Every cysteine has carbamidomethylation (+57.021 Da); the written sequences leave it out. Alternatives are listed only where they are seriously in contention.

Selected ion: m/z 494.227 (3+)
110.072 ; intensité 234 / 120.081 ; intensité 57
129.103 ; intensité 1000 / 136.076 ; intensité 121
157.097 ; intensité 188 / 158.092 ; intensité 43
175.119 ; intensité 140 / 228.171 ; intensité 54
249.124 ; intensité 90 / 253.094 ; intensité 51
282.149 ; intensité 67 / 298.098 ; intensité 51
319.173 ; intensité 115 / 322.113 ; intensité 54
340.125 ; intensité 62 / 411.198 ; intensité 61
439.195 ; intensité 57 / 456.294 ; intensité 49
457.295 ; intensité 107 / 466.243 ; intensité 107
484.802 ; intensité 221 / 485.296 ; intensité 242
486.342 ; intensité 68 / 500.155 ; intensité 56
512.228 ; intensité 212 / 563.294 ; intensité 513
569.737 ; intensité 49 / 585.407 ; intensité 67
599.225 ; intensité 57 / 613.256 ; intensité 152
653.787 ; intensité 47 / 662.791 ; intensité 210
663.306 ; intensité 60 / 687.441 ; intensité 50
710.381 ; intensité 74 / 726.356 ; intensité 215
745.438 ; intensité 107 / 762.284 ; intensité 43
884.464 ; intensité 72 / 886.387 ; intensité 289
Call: GVVSDHCYPFSGR
Confidence: 0.99
Close rivals: -
Elemental formula: C64H93N19O20S
Share of listed intensity explained: 74%
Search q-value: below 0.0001
Protein's organism: Homo sapiens
Observed mass: 1479.659 Da
Fragment annotation:
- y1+, 175.119
- y3+, 319.173
- y4+, 466.243
- y5+, 563.294
- y5++, 282.149
- y6+, 726.356
- y7+, 886.387
- y8++, 512.228
- y9++, 569.737
- y10++, 613.256
- y11++, 662.791
- b2+, 157.097
- y1-NH3+, 158.092
- a2+, 129.103
- a3+, 228.171
- internal DH, 253.094
- internal HC, 298.098
- internal SDH-H2O, 322.113
- internal SDH, 340.125
- internal VSDH, 439.195
- internal SDHC, 500.155
- imm(H), 110.072
- imm(F), 120.081
- imm(Y), 136.076

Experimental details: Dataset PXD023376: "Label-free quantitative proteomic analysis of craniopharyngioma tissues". organism=Homo sapiens. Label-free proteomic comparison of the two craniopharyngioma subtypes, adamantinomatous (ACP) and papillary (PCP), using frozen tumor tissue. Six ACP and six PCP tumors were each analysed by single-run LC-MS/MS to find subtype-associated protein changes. Sample details: material: tumor tissue; clinical group: adamantinomatous craniopharyngioma. The proteins had been digested by trypsin. How were the spectra acquired? On Q Exactive Plus, using HCD.